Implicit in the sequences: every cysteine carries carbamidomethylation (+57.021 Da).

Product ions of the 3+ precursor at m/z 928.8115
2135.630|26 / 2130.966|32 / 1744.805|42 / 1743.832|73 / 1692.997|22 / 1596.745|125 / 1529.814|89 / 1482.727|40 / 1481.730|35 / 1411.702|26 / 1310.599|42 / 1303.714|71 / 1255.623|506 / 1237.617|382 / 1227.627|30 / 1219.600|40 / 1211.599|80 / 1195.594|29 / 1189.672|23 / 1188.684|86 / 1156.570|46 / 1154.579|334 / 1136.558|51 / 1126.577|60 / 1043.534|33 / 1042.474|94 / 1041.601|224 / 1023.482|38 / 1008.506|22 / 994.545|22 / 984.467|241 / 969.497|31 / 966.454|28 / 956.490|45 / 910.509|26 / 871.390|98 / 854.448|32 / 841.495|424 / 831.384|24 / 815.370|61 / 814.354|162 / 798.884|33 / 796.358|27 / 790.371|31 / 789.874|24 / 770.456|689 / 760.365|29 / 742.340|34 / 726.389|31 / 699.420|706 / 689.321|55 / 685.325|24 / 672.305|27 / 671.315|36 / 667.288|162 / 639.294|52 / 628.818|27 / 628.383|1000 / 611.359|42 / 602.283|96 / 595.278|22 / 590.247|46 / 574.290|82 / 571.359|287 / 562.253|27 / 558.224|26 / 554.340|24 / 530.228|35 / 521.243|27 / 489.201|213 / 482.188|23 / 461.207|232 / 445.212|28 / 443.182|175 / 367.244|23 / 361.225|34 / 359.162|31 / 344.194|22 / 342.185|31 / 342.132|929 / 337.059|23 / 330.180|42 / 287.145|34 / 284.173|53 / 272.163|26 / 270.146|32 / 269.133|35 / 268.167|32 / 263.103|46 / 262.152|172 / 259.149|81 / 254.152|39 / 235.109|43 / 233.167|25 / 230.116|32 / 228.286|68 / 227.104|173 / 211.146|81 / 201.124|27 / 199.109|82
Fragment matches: {"y2": 262.15, "y3": 361.23, "y5": 571.36, "y6": 628.38, "y7": 699.42, "y8": 770.46, "y9": 841.50, "y11": 1041.60, "y12": 1188.68, "y13": 1303.71, "y15": 1529.81, "b2": 287.15, "b4": 530.23, "b5": 667.29, "b6": 814.35, "b7": 871.39, "b8": 984.47, "b9++": 521.24, "b10": 1154.58, "b11": 1255.62, "b13": 1481.73, "b14": 1596.75, "b14++": 798.88, "b15": 1743.83, "y3-NH3": 344.19, "y5-NH3": 554.34, "y6-NH3": 611.36, "y10-H2O": 910.51, "b2-H2O": 269.13, "b6-H2O": 796.36, "b8-H2O": 966.45, "b9-H2O": 1023.48, "b10-H2O": 1136.56, "b11-H2O": 1237.62, "b14-H2O++": 789.87, "b14-NH3++": 790.37, "a2": 259.15, "a5": 639.29, "a10": 1126.58, "a11": 1227.63, "internal-TP": 199.11, "internal-LS": 201.12, "internal-PL": 211.15, "internal-PE": 227.10, "internal-SAA": 230.12, "internal-DF-CO": 235.11, "internal-GLT-H2O": 254.15, "internal-DF": 263.10, "internal-GPL": 268.17, "internal-GLT": 272.16, "internal-PED": 342.13, "internal-TPED": 443.18, "internal-PEDF": 489.20, "internal-PEDFL": 602.28, "internal-PEDFLS": 689.32, "b13 isotope": 1482.73}
Best match: [Delta:H(2)C(2)]-LM[Oxidation]DQHFGLGLTPEDFLSAAAGPLVSR (confidence 0.85)
Monoisotopic mass: 2783.3953 Da | Mass error: +6.3 ppm | Intensity explained: 83% | Taxon: Bombyx mori | Observed mass: 2783.413 Da

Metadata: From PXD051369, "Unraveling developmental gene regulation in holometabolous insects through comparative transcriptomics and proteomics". The sample was prepared from Bombyx mori. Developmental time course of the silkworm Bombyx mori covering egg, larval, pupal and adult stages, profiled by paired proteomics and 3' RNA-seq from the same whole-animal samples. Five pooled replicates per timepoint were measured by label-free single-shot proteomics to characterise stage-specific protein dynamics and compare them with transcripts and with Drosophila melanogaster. Sample conditions: material: whole animal; time: egg, freshly laid (white); stage: egg. Protease: trypsin. Acquisition details: instrument Orbitrap Exploris 480, fragmentation HCD.